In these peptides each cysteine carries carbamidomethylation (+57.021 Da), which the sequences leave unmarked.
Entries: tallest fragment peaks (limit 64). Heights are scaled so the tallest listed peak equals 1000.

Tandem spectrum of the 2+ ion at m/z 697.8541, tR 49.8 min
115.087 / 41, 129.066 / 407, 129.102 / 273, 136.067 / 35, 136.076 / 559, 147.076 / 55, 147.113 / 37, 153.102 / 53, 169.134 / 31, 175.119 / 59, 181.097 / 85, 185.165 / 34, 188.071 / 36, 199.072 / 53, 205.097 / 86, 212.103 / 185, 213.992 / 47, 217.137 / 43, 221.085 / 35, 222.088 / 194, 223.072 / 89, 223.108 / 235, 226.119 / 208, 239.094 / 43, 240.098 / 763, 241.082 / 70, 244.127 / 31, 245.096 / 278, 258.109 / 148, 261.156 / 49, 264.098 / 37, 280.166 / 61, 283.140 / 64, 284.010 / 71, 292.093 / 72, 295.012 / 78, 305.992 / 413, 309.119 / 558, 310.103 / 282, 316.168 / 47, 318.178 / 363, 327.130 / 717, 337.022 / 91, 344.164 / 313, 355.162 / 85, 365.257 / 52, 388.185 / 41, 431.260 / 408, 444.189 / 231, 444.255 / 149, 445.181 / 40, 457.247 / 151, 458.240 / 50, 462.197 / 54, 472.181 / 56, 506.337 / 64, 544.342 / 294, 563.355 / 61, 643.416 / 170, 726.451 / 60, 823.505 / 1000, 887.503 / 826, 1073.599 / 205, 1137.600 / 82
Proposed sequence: EQSYPM(+15.99)VLLGNK - 0.99
Modifications: oxidation on M6; Precursor error: +1.8 ppm; Bond coverage: 8 of 11; Protein: Ras-related protein Rab-7b (RAB7B, Q96AH8); Protein positions: 114-125
Peak assignments:
129.10 y(1)-H2O
136.08 imm(Y)
147.11 y(1)
240.10 b(2)-H2O
241.08 b(2)-NH3
244.13 y(2)-NH3
245.10 PM(+15.99) internal
258.11 b(2)
261.16 y(2)
318.18 y(3)
327.13 b(3)-H2O
344.16 PM(+15.99)V internal
431.26 y(4)
444.26 y(8)++
457.25 PM(+15.99)VL internal
544.34 y(5)
643.42 y(6)
726.45 y(7)-CH4SO
823.51 y(8)-CH4SO
887.50 y(8)
1073.60 y(10)-CH4SO
1137.60 y(10)

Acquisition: The sample was taken from Homo sapiens. Tandem mass spectra were obtained by HCD.